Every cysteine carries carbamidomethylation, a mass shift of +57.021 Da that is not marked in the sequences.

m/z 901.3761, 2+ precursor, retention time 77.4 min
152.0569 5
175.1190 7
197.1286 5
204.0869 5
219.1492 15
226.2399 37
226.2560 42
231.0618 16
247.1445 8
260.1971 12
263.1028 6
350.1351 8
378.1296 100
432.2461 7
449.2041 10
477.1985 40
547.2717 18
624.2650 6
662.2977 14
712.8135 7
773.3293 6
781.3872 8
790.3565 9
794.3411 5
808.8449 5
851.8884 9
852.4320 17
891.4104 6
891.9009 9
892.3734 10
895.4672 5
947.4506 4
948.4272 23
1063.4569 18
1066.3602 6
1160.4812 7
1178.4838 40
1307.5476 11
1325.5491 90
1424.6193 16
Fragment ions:
- 260.20: y2 +LK
- 432.25: y4 +GD
- 547.27: y5 +N[Deamidated]
- 662.30: y6 +D
- 790.36: y7 +Q
- 891.41: y8 +T
- 948.43: y9 +G
- 1063.46: y10 +D
- 1178.48: y11 +D
- 1325.55: y12 +F
- 1424.62: y13 +V
- 712.81: y13++
- 231.06: b2 +DD
- 378.13: b3 +F
- 477.20: b4 +V
- 624.27: b5 +F
- 773.33: y7-NH3
- 1160.48: y11-H2O
- 1307.55: y12-H2O
- 350.14: a3
- 449.20: a4
- 892.37: parent-H2O++
- 219.15: internal FV-CO
- 247.14: internal FV
- 263.10: internal DF
Proposed peptide: DDFVFDDGTQDN[Deamidated]GDLK (confidence 0.99)
PTMs: deamidation on N12; Molecular formula: C76H108N18O33; Backbone bonds with an ion: 12 of 15; Residues whose order the peaks leave open: G13-D14, L15-K16

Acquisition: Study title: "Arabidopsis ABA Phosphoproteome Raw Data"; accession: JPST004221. The sample is from Arabidopsis thaliana. Sample details: strain: Col-0; genotype: wild type; material: root; treatment: abscisic acid (ABA); dose: 50 µM; time: 0 min; extract: phosphopeptide enrichment (HAMMOC). The peptides result from digestion with trypsin. Mass spectrometer Q Exactive, fragmentation HCD.